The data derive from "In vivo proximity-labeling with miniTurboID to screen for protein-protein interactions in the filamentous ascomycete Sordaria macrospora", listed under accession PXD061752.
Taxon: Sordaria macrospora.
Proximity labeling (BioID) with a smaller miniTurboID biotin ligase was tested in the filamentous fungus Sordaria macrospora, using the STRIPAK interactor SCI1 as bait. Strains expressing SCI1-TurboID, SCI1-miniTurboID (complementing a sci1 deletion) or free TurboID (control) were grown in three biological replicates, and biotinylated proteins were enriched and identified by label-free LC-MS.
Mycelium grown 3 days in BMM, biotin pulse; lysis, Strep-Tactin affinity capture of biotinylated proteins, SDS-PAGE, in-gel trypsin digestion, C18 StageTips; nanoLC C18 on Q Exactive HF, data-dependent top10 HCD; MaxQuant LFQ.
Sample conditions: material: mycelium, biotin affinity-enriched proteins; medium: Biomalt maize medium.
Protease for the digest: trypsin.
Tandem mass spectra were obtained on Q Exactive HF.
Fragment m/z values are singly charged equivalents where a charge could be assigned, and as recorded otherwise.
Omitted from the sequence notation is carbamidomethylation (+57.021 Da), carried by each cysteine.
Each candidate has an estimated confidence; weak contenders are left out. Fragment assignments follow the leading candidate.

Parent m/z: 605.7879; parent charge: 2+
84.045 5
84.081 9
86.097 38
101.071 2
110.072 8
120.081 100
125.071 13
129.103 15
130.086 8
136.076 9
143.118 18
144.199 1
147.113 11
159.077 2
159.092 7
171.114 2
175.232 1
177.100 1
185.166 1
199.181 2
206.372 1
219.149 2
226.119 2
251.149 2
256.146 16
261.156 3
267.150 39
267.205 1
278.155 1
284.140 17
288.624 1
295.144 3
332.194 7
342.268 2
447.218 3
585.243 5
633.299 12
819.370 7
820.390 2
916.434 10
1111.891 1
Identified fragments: 147.113 -> y1 +K, 261.156 -> y2 +N, 332.194 -> y3 +A, 447.218 -> y4 +D, 633.299 -> y5 +W, 819.370 -> y6 +W, 916.434 -> y7 +P, 295.144 -> b2 +FF, 129.103 -> y1-H2O, 130.086 -> y1-NH3, 267.150 -> a2, 256.146 -> int. PW-CO, 284.140 -> int. PW, 585.243 -> int. PWWD, 84.081 -> K-NH3 immonium, 120.081 -> F immonium, 159.092 -> W immonium
Best match: FFPWWDANK, probability 99%
Elemental formula: C62H75N13O13; Theoretical neutral mass: 1209.5607 Da; Mass error: +0.4 ppm; Explained intensity: 69%; Cleavages seen: 7 of 8; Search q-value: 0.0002; Source protein: OPT oligopeptide transporter (SMACR_03063, A0A8S8ZU29); Location: 874-882